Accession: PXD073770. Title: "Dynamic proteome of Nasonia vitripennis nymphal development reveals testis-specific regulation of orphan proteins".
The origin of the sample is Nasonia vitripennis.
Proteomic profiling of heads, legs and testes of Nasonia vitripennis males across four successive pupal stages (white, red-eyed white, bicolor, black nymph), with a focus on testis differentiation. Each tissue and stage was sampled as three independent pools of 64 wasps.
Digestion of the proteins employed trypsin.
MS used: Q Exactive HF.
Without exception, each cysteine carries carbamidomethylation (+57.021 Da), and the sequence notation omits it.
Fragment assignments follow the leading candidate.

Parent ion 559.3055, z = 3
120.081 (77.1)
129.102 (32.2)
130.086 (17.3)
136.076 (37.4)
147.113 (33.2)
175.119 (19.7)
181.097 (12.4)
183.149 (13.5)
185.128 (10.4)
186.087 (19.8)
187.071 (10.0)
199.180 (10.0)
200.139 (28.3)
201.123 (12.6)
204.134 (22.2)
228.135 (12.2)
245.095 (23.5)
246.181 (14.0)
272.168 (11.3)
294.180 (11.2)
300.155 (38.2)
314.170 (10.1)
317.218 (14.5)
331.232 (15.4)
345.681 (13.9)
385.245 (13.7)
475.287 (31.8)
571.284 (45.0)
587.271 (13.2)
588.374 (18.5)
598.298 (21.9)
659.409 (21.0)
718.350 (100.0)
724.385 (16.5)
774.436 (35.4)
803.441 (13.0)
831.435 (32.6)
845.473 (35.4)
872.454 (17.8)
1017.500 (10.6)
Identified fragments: y1 +K = 147.113, y2 +G = 204.134, y3 +I = 317.218, y5 +SA = 475.287, y6 +L = 588.374, y7 +A = 659.409, y8 +D = 774.436, y9 +A = 845.473, b5 = 571.284, b6 +F = 718.350, b7 +L = 831.435, b9 +AD = 1017.500, y1-H2O = 129.102, y1-NH3 = 130.086, a7 = 803.441, int LA = 185.128, int GE = 187.071, int LS = 201.123, int LAD = 300.155, int LSAI = 385.245, immonium F = 120.081
Putative IDs:
1) LRGEDFLADALSAIGK (confidence 99%)
PTMs: none; Matched intensity: 66%; Backbone bonds with an ion: 10 of 15; Protein: Aminopeptidase N (A0A7M7QJD4); Location: 844-859; Species: Nasonia vitripennis; Order taken from the database: L1-D5, S12-A13